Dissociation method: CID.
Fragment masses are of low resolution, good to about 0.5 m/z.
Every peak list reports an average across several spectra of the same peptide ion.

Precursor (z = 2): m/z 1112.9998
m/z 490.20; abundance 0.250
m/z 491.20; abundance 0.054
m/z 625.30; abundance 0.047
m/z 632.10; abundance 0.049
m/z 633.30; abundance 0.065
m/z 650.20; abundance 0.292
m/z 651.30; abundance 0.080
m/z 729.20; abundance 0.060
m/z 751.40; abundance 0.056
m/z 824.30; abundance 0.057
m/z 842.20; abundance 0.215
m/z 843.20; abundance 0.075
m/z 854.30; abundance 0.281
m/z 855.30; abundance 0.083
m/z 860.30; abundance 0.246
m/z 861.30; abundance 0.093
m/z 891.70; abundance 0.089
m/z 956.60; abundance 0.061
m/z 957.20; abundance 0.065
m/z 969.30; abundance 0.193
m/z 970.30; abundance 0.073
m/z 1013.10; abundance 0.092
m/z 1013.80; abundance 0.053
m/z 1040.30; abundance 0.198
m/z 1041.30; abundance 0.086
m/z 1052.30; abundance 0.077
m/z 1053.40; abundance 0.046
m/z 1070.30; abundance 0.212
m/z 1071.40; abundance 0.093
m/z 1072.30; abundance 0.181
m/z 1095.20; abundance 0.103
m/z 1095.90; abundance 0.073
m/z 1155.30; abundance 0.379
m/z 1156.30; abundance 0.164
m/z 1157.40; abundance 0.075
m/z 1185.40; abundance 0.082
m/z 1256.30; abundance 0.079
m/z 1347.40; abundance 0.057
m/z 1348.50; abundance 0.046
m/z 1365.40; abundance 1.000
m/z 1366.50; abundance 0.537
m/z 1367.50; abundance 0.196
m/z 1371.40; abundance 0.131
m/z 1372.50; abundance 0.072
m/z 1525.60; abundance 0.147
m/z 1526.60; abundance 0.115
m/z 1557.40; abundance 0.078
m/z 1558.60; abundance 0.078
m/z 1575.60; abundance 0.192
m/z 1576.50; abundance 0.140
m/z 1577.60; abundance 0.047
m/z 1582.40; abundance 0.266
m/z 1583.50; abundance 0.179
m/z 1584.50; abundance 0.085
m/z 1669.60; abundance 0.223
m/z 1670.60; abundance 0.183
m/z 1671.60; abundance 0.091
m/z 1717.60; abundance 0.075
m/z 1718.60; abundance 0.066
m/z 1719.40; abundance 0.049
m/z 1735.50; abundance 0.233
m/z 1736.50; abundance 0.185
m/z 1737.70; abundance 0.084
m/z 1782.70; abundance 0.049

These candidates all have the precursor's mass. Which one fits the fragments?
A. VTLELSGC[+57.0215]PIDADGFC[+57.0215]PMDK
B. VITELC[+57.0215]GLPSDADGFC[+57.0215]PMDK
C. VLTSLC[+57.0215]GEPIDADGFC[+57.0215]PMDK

A fits best. Matches among the b and y ions: 22 for A, 16 for B and 16 for C.

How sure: 0.99
Ion assignments:
* 1365.40 = y12
* 1366.50 = y12 iso1
* 1155.30 = y10
* 650.20 = y5
* 854.30 = y7
* 1582.40 = y14
* 490.20 = y4
* 860.30 = b8
* 1735.50 = b16
* 1669.60 = y15
* 842.20 = b8-H2O
* 1070.30 = b10
* 1040.30 = y9
* 969.30 = y8
* 1575.60 = b15
* 1736.50 = b16 iso1
* 1670.60 = y15 iso1
* 1583.50 = y14 iso1
* 1156.30 = y10 iso1
* 1525.60 = y13
* 1576.50 = b15 iso1
* 1371.40 = b13
* 1526.60 = y13 iso1
* 861.30 = b8 iso1
* 1071.40 = b10 iso1
* 1013.10 = y18 2+
* 891.70 = y16 2+
* 1041.30 = y9 iso1
* 855.30 = y7 iso1
* 1185.40 = b11
* 651.30 = y5 iso1
* 1052.30 = b10-H2O
* 1717.60 = b16-H2O
* 843.20 = b8-H2O iso1
* 970.30 = y8 iso1
* 1372.50 = b13 iso1
* 1718.60 = b16-H2O iso1
* 633.30 = y5-NH3
* 957.20 = b9
* 956.60 = y17 2+
* 1347.40 = y12-H2O
* 491.20 = y4 iso1
* 632.10 = y5-H2O
* 1782.70 = y16
* 625.30 = b6-H2O
* 1053.40 = b10-H2O iso1